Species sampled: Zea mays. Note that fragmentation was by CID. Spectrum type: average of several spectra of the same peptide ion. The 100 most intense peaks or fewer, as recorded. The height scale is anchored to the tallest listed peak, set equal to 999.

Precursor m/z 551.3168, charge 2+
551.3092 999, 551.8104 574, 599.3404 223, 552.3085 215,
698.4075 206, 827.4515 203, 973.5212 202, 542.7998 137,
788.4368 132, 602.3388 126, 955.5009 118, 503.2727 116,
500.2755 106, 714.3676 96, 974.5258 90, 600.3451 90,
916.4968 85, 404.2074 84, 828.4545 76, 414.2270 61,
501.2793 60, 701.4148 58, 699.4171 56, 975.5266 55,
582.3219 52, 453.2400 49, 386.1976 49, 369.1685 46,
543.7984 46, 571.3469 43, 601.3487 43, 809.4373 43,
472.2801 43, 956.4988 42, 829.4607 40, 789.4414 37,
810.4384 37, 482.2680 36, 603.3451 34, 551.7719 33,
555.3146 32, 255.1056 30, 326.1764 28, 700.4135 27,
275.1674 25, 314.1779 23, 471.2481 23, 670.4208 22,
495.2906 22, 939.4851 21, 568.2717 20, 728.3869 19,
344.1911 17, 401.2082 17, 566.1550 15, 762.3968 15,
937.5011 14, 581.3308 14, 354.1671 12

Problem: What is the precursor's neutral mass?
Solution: The calculation (m/z − 1.00728) × 2 returns 1100.619 Da.

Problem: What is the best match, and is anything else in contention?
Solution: KGGASVVVEQK
ID confidence: 0.99
Other candidates: none close

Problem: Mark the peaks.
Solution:
  275.1674 y2
  404.2074 y3
  503.2727 y4
  602.3388 y5
  701.4148 y6
  788.4368 y7
  916.4968 y9
  973.5212 y10
  314.1779 b4
  401.2082 b5
  500.2755 b6
  599.3404 b7
  698.4075 b8
  827.4515 b9
  414.2270 b9++
  955.5009 b10
  386.1976 y3-H2O
  482.2680 b6-H2O
  581.3308 b7-H2O
  582.3219 b7-NH3
  809.4373 b9-H2O
  937.5011 b10-H2O
  472.2801 a6
  571.3469 a7
  670.4208 a8
  542.7998 p-NH3++
  551.3092 p++
  501.2793 b6 isotope
  551.8104 p++ isotope
  552.3085 p++ 2nd isotope
  600.3451 b7 isotope
  601.3487 b7 2nd isotope
  603.3451 y5 isotope
  699.4171 b8 isotope
  700.4135 b8 2nd isotope
  789.4414 y7 isotope
  810.4384 b9-H2O isotope
  828.4545 b9 isotope
  829.4607 b9 2nd isotope
  956.4988 b10 isotope
  974.5258 y10 isotope
  975.5266 y10 2nd isotope

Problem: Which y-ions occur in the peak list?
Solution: y2, y3, y4, y5, y6, y7, y9 and y10.

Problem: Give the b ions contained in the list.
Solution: b4, b5, b6, b7, b8, b9 and b10.